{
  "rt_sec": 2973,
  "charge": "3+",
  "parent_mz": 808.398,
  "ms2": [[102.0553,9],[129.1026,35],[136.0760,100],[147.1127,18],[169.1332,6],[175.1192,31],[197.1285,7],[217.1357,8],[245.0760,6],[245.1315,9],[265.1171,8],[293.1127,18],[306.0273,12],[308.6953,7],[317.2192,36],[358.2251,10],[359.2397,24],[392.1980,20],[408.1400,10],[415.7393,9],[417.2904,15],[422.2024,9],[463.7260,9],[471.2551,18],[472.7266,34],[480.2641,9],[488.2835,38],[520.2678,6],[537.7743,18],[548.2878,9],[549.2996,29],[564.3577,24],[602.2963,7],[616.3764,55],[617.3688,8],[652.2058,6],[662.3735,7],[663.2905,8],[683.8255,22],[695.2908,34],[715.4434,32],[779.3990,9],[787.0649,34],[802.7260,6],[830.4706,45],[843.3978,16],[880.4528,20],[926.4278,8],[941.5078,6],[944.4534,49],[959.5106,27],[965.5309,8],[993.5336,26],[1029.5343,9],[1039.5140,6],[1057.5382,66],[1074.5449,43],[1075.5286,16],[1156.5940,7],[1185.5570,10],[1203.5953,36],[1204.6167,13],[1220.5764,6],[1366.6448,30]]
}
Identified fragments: 102.0553 is Imm-E, 136.0760 is Imm-Y, 169.1332 is a2, 175.1192 is y1, 197.1285 is b2, 245.0760 is int(ED), 265.1171 is int(YE-CO), 293.1127 is int(YE), 308.6953 is y5(2+), 358.2251 is y6(2+), 359.2397 is y3, 408.1400 is int(YED), 415.7393 is y7(2+), 422.2024 is b7(2+), 463.7260 is b8-H2O(2+), 471.2551 is y4-NH3, 472.7266 is b8(2+), 480.2641 is y8(2+), 488.2835 is y4, 520.2678 is b9-H2O(2+), 537.7743 is y9(2+), 602.2963 is y10(2+), 616.3764 is y5, 683.8255 is y11(2+), 715.4434 is y6, 779.3990 is b7-CH4SO, 787.0649 is p-CH4SO(3+), 802.7260 is p-NH3(3+), 830.4706 is y7, 843.3978 is b7, 880.4528 is b8-CH4SO, 926.4278 is b8-H2O, 941.5078 is y8-H2O, 944.4534 is b8, 959.5106 is y8, 993.5336 is b9-CH4SO, 1029.5343 is a9, 1039.5140 is b9-H2O, 1057.5382 is b9, 1074.5449 is y9, 1156.5940 is b10-CH4SO, 1185.5570 is y10-H2O, 1203.5953 is y10, 1220.5764 is b10, 1366.6448 is y11
Sequences that fit:
  (+26)-LGLM(ox)RDDTIYEDEDVKEAIR, 0.85
  another sequence or form, 0.15
Theoretical neutral mass: 2422.1686 Da
Protein match: Cytochrome b-c1 complex subunit 7 (UQCRB, P14927)
Location: 30-49
Organism: Homo sapiens
Precursor neutral mass: 2422.172 Da
Order not shown by the fragments: L1-G2, L3-D7, A18-I19

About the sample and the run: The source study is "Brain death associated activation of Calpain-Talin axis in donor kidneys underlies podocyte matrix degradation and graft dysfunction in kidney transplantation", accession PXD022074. The sample comes from Homo sapiens. Sample details: run type: fraction series; material: kidney cortex biopsy, pooled; fraction: gel slice 23. Proteolytic enzyme: trypsin. The mass spectrometer used for acquisition was Q Exactive HF.